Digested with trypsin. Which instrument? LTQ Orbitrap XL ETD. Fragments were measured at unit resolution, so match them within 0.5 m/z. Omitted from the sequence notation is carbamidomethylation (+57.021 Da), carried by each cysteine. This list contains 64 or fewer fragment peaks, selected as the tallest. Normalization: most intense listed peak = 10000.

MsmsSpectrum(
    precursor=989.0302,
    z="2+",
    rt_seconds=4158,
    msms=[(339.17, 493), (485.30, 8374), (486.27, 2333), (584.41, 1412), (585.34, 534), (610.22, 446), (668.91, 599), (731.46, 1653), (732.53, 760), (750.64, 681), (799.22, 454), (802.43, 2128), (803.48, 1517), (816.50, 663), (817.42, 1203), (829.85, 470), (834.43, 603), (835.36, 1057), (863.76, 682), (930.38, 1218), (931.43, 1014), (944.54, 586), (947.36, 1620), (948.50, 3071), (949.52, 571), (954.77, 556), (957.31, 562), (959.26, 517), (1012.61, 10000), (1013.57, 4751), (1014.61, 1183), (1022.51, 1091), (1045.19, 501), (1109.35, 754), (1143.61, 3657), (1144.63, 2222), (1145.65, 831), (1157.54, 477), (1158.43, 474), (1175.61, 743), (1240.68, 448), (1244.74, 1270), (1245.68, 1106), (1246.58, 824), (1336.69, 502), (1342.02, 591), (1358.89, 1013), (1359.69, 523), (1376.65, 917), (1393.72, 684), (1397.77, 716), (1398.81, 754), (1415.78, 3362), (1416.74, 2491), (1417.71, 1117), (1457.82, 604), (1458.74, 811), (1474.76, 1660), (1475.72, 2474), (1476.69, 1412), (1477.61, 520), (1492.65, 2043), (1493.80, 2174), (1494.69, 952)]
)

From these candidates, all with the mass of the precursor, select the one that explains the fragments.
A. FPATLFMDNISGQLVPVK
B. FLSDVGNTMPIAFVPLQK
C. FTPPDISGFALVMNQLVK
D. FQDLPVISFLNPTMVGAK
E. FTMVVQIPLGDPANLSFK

Choice B (FLSDVGNTMPIAFVPLQK).

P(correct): 99%
Labelled peaks:
- y4+, 485.30
- y5+ +V, 584.41
- y6+ +F, 731.46
- y7+ +A, 802.43
- y9+ +PI, 1012.61
- y10+ +M, 1143.61
- y11+ +T, 1244.74
- y12+ +N, 1358.89
- y13+ +G, 1415.78
- b8+, 834.43
- b11+ +MPI, 1175.61
- b13+ +AF, 1393.72
- b14+ +V, 1492.65
- y13-H2O+, 1397.77
- y13-NH3+, 1398.81
- b8-H2O+, 816.50
- b8-NH3+, 817.42
- b9-H2O+, 947.36
- b9-NH3+, 948.50
- b11-H2O+, 1157.54
- b13-NH3+, 1376.65
- b14-H2O+, 1474.76
- b14-NH3+, 1475.72
- y4+ iso1, 486.27
- y5+ iso1, 585.34
- y6+ iso1, 732.53
- b9-NH3+ iso1, 949.52
- y9+ iso1, 1013.57
- y10+ iso1, 1144.63
- y11+ iso1, 1245.68
- y13+ iso1, 1416.74
- b14-NH3+ iso1, 1476.69
- b14+ iso1, 1493.80